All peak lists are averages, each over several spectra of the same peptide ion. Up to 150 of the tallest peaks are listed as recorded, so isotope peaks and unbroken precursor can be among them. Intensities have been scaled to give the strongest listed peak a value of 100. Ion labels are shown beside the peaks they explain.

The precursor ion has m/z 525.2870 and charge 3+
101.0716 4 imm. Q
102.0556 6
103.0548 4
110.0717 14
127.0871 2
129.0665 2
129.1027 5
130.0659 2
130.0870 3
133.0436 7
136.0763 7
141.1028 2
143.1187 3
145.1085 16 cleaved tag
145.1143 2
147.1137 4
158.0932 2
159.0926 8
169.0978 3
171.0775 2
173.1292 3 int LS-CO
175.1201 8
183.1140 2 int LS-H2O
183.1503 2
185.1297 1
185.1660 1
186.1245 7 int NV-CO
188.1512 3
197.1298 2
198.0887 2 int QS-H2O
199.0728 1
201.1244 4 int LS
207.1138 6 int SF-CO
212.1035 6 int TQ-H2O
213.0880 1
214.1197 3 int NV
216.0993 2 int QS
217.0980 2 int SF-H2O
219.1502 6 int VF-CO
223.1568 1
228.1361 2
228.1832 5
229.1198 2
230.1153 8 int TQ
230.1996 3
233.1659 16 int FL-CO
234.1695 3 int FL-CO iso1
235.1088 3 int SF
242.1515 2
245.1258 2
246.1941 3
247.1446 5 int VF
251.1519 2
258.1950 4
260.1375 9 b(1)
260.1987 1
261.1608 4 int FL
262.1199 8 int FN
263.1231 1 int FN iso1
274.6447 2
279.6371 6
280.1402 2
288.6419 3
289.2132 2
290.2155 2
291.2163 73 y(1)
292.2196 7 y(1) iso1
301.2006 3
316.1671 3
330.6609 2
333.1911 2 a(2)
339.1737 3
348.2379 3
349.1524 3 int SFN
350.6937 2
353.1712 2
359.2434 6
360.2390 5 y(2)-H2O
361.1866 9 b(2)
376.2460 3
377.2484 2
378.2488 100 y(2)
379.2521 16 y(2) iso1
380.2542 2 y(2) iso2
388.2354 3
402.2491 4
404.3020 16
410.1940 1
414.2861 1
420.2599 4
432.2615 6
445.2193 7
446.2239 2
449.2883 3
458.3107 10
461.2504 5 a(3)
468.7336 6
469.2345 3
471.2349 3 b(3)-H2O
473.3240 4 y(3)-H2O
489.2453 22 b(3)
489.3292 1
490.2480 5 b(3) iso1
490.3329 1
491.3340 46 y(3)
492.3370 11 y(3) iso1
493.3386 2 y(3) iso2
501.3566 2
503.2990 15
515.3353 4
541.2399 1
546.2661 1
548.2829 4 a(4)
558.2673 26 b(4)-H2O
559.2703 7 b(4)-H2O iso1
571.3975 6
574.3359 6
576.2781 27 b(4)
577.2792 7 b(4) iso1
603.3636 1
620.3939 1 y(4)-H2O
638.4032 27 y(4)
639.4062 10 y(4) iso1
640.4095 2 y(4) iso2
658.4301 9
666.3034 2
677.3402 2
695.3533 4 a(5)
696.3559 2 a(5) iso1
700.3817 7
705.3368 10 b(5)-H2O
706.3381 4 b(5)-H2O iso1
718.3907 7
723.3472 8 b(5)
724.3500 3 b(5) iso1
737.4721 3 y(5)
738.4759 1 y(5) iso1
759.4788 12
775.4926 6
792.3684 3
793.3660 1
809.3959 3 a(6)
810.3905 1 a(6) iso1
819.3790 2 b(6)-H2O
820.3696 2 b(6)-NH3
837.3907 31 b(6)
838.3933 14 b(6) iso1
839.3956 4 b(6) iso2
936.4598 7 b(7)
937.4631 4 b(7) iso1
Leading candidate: [+144.1021]-DTQSFNVFLSK[+144.1021] 99%
Modifications: an iTRAQ 4-plex tag on the N-terminus and an iTRAQ 4-plex tag on K11
Formula: C66[13C]6H112N16[15N]2O21
Intensity explained: 67%
Bonds covered: 10 of 10
Residues the ladder does not order: none

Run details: Sample source (organism): Plasmodium falciparum. Ion dissociation was performed by HCD.